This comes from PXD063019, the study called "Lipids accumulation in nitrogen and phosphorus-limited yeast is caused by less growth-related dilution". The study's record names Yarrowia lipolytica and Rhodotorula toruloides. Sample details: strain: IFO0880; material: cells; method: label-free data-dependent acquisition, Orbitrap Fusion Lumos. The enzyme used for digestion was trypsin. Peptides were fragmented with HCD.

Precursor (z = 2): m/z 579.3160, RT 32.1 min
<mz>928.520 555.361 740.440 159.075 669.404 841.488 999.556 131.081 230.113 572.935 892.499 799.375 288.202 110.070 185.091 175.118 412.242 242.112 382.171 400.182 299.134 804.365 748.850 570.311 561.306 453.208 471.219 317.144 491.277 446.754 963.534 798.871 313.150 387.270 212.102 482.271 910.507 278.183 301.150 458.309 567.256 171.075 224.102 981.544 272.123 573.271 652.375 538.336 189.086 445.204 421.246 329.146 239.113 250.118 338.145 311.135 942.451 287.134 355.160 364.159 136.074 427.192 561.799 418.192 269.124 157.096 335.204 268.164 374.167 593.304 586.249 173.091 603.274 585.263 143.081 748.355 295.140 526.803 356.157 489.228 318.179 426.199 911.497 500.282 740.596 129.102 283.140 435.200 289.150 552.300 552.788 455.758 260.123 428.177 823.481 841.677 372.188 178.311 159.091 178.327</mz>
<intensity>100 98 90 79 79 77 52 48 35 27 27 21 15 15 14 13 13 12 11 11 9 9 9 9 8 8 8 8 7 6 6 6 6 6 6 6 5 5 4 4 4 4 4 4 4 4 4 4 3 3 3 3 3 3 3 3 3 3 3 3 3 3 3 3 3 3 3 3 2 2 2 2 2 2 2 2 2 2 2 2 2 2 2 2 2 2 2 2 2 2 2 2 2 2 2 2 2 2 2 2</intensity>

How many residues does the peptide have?
Its length is 12 residues.

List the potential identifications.
- SAASTANPAVLR (confidence 99%)

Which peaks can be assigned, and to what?
131.08 = a2+ | 143.08 = internal-AA | 159.08 = b2+ | 171.08 = internal-ST-H2O | 173.09 = internal-TA | 175.12 = y1+ | 189.09 = internal-ST | 212.10 = b3-H2O+ | 230.11 = b3+ | 242.11 = internal-AST-H2O | 260.12 = internal-AST | 268.16 = internal-PAV | 269.12 = internal-TAN-H2O | 283.14 = internal-ANP | 287.13 = internal-TAN | 288.20 = y2+ | 289.15 = a4+ | 299.13 = b4-H2O+ | 317.14 = b4+ | 335.20 = y6++ | 374.17 = internal-STAN | 387.27 = y3+ | 400.18 = b5-H2O+ | 412.24 = y8-H2O++ | 418.19 = b5+ | 421.25 = y8++ | 455.76 = y9-H2O++ | 458.31 = y4+ | 471.22 = b6-H2O+ | 489.23 = b6+ | 491.28 = y10-H2O++ | 500.28 = y10++ | 538.34 = y5-NH3+ | 555.36 = y5+ | 570.31 = prec-H2O++ | 585.26 = b7-H2O+ | 586.25 = b7-NH3+ | 603.27 = b7+ | 652.38 = y6-NH3+ | 669.40 = y6+ | 740.44 = y7+ | 823.48 = y8-H2O+ | 841.49 = y8+ | 910.51 = y9-H2O+ | 911.50 = y9-NH3+ | 928.52 = y9+ | 981.54 = y10-H2O+ | 999.56 = y10+

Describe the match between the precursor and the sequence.
Using the theoretical m/z of 579.3173, one obtains an error of -2.2 ppm.

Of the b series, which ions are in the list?
b2, b3, b4, b5, b6 and b7.

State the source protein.
Defective in cullin neddylation protein (FGENESH: predicted gene_13.166, A0A0K3CPU2, Rhodotorula toruloides), residues 74 to 85.

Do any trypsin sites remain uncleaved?
Missed sites: 0.